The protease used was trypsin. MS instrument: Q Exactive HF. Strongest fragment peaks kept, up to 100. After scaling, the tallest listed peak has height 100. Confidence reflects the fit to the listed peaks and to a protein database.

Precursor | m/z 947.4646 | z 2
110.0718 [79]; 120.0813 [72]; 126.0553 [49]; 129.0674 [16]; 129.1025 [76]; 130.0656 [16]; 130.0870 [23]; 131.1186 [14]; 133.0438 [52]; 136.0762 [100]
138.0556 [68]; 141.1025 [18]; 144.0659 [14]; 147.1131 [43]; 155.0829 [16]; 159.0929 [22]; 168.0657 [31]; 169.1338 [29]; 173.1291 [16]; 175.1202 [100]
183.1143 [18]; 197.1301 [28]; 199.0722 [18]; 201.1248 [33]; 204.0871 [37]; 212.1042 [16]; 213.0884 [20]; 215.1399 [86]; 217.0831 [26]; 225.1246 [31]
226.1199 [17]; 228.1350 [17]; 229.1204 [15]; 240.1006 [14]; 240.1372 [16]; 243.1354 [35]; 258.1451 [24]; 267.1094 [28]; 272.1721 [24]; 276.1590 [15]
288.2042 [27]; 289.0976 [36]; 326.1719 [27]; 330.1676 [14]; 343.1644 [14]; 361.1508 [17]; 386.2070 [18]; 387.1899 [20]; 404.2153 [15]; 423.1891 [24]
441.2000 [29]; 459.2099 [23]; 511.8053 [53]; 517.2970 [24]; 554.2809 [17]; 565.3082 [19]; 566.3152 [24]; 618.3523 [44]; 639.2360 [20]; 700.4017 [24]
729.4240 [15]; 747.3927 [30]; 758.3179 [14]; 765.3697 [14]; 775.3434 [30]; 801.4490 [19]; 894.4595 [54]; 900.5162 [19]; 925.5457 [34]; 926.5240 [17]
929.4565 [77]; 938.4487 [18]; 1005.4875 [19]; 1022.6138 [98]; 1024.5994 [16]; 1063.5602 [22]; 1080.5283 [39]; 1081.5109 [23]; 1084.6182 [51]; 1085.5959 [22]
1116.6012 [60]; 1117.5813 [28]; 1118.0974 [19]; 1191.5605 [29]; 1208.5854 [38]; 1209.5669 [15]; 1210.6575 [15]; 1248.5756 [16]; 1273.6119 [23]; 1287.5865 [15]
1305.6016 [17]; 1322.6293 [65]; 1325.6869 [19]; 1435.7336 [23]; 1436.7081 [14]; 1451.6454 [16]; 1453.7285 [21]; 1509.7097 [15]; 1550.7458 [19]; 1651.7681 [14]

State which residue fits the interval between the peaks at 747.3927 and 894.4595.
A residue mass of 147.0684, that of phenylalanine (F), matches the observed gap of 147.0668.

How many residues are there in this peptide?
15 residues in total.

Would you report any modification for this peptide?
Yes. On the peptide: carbamidomethylation on E8.

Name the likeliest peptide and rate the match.
ELTDLNQE[+57.0215]FETLQEK (confidence 90%)

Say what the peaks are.
215.1399 = a2+, 129.1025 = y1-H2O+, 120.0813 = F immonium, 1322.6293 = y10+, 894.4595 = y7+, 618.3523 = y5+, 147.1131 = y1+, 1080.5283 = y8+, 1208.5854 = y9+, 243.1354 = b2+, 225.1246 = b2-H2O+, 747.3927 = y6+, 1191.5605 = y9-NH3+, 441.2000 = b4-H2O+, 326.1719 = b3-H2O+, 517.2970 = y4+, 258.1451 = y2-H2O+, 1435.7336 = y11+, 130.0870 = y1-NH3+, 459.2099 = b4+, 387.1899 = y3-NH3+, 1550.7458 = y12+, 386.2070 = y3-H2O+, 938.4487 = prec-H2O++, 554.2809 = b5-H2O+, 1305.6016 = y10-NH3+, 276.1590 = y2+, 404.2153 = y3+, 343.1644 = internal DLN, 330.1676 = internal LTD, 1651.7681 = y13+